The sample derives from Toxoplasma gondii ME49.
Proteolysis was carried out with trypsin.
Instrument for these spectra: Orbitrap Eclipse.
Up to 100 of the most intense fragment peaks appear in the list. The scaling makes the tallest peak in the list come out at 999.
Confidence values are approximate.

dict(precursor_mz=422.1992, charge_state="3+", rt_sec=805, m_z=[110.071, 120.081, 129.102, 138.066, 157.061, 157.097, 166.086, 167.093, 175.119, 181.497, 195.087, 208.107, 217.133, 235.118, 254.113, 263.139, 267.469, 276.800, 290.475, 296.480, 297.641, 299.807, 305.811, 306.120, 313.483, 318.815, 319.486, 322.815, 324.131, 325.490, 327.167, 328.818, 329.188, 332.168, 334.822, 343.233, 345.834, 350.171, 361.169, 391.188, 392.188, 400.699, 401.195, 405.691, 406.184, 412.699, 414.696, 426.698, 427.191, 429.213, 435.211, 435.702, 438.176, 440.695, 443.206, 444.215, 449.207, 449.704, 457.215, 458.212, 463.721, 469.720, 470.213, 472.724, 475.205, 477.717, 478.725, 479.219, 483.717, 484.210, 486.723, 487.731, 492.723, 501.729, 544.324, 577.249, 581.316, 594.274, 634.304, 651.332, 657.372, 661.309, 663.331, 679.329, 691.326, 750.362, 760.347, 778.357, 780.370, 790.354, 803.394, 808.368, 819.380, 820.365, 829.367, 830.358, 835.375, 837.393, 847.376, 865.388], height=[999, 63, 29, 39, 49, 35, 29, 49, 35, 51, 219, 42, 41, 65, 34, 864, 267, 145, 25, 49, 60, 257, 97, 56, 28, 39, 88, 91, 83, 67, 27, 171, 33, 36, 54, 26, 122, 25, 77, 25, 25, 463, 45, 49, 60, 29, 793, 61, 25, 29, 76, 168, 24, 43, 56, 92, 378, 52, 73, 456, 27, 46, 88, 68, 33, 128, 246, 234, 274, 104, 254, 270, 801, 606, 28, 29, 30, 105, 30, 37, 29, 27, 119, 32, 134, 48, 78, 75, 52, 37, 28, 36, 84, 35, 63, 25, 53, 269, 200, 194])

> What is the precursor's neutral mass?
(m/z − 1.00728) × 3 = 1263.576 Da.

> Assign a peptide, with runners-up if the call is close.
HGENRPHSSPF [secure]

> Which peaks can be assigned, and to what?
{"immonium H": 110.071, "y2": 263.139, "b9-H2O²⁺": 492.723, "b7²⁺": 414.696, "b9²⁺": 501.729, "b8²⁺": 458.212, "b8-H2O²⁺": 449.207, "b2": 195.087, "b6": 691.326, "a6": 663.331, "b5": 594.274, "b3": 324.131, "int. GENR": 457.215, "int. PH": 235.118, "immonium F": 120.081, "b7-NH3²⁺": 406.184, "b5²⁺": 297.641, "b3-H2O": 306.120, "b8-NH3²⁺": 449.704, "a2": 167.093, "b7-H2O²⁺": 405.691, "y1": 166.086, "b5-NH3": 577.249, "y3": 350.171, "b4": 438.176}

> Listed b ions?
b2, b3, b4, b5, b6, b7, b8 and b9.

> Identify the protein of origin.
Rhoptry protein ROP15 (ROP15, S8GHP7), residues 323 to 333.